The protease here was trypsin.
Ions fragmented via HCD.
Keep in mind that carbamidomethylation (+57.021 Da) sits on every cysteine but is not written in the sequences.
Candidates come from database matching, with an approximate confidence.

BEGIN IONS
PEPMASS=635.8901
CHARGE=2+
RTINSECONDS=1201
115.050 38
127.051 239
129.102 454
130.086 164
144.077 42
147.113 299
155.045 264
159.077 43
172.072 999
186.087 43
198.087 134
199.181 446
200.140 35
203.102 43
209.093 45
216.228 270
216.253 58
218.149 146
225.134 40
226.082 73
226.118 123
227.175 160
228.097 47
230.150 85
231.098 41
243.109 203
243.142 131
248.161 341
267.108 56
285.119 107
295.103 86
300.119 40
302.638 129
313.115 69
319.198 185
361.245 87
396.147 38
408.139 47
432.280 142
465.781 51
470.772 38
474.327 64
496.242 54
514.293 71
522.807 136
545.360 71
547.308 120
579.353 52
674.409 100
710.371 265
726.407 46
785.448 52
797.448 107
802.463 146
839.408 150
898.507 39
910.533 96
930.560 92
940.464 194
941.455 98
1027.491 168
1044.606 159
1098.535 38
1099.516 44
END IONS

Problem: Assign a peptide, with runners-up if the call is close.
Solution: LINKQEALITK
P(correct): 99%
Runners-up: -

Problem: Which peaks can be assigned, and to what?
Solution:
mz,ion
129.102,y1-H2O
199.181,a2
248.161,y2
147.113,y1
130.086,y1-NH3
227.175,b2
1044.606,y9
802.463,y7
522.807,y9²⁺
797.448,b7
674.409,y6
910.533,b8
930.560,y8
361.245,y3
230.150,y2-H2O
545.360,y5
514.293,y9-NH3²⁺
474.327,y4
785.448,y7-NH3
579.353,y10²⁺
465.781,y8²⁺
726.407,b6
Probably co-isolated: GNASTEYDLTAK, 2+, precursor 635.30. Ions: b2 172.072, y2 218.149, b3 243.109, y3 319.198, y4 432.280, y5 547.308, y6 710.371, y7 839.408, y8 940.464, y9 1027.491, y10 1098.535